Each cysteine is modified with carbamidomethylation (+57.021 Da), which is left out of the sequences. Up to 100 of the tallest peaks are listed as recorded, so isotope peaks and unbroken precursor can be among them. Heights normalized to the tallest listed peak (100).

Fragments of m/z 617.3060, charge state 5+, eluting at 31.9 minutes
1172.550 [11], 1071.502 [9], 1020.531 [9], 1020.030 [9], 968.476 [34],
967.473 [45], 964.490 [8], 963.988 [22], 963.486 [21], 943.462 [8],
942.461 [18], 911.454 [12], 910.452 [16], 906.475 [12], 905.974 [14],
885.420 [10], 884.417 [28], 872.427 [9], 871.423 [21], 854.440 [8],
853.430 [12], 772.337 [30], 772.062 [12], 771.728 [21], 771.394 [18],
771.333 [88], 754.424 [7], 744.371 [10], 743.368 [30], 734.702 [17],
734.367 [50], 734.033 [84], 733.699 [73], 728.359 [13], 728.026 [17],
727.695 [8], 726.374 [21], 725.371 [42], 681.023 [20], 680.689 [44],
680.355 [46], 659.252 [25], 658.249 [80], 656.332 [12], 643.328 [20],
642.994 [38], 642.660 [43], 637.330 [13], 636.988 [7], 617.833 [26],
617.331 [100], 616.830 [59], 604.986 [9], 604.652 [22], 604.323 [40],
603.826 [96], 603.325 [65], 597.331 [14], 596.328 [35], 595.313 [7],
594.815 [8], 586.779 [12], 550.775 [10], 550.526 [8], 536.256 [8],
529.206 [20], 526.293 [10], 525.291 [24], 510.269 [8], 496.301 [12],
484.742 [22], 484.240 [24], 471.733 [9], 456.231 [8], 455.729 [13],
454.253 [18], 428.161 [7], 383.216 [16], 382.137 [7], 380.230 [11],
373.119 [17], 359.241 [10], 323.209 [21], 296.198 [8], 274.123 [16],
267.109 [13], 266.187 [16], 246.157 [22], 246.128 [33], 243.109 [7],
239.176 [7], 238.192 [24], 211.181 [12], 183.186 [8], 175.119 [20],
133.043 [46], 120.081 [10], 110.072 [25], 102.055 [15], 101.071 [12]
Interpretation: HEDFELLCLDGTRKPVTEAQSCHLAR, 0.90
Mods: only the fixed ones; Calculated monoisotopic mass: 3081.4760 Da; Precursor error: +5.7 ppm; Intensity explained: 54%; Bonds covered: 19 of 25; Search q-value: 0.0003; Species: Mus musculus; Measured neutral mass: 3081.494 Da; Order taken from the database: H1-E2, G11-V16
Assigned peaks: 175.119 (y1) | 246.157 (y2) | 359.241 (y3) | 496.301 (y4) | 656.332 (y5) | 743.368 (y6) | 871.423 (y7) | 942.461 (y8) | 471.733 (y8++) | 1071.502 (y9) | 536.256 (y9++) | 1172.550 (y10) | 586.779 (y10++) | 905.974 (y16++) | 963.486 (y17++) | 642.660 (y17+++) | 1020.030 (y18++) | 680.355 (y18+++) | 733.699 (y19+++) | 771.394 (y20+++) | 267.109 (b2) | 382.137 (b3) | 529.206 (b4) | 658.249 (b5) | 771.333 (b6) | 884.417 (b7) | 246.128 (int(LC-CO)) | 274.123 (int(LC)) | 101.071 (imm Q) | 102.055 (imm E) | 110.072 (imm H) | 120.081 (imm F) | 133.043 (imm C(cam)) | 642.994 (y17+++ iso1) | 643.328 (y17+++ iso2) | 659.252 (b5 iso1) | 680.689 (y18+++ iso1) | 681.023 (y18+++ iso2) | 734.033 (y19+++ iso1) | 734.367 (y19+++ iso2) | 734.702 (y19+++ iso3) | 744.371 (y6 iso1) | 771.728 (y20+++ iso1) | 772.062 (y20+++ iso2) | 872.427 (y7 iso1) | 885.420 (b7 iso1) | 906.475 (y16++ iso1) | 943.462 (y8 iso1) | 963.988 (y17++ iso1) | 964.490 (y17++ iso2) | 1020.531 (y18++ iso1)

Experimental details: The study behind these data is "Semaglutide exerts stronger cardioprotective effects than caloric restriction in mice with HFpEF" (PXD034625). The biological material was derived from Mus musculus. Recorded for this sample: material: blood plasma. Protease for the digest: trypsin. Acquired with HCD fragmentation.